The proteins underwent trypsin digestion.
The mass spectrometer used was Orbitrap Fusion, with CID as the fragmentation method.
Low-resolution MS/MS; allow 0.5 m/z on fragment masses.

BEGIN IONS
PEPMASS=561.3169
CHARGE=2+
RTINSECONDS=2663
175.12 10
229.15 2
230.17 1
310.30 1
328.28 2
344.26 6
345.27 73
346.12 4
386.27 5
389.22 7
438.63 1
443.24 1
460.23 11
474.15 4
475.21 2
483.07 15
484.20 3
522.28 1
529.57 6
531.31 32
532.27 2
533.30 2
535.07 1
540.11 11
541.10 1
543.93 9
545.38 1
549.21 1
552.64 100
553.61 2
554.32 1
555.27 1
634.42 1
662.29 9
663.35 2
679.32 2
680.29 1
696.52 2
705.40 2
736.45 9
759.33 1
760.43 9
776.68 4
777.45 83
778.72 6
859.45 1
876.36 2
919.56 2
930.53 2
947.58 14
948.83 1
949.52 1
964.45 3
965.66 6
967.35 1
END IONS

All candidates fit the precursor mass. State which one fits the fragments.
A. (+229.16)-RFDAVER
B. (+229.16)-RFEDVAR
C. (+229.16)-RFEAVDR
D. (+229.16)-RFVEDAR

The peptide is (+229.16)-RFEDVAR (B). b and y ions that find a matching peak: 6 for A, 14 for B, 10 for C and 8 for D.

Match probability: 0.99
Fragment matches: 552.64: prec-H2O++, 777.45: b4, 345.27: y3, 947.58: b6, 460.23: y4, 175.12: y1, 736.45: y6, 662.29: b3, 760.43: b4-NH3, 389.22: b4++, 386.27: b1, 328.28: y3-NH3, 663.35: b3 isotope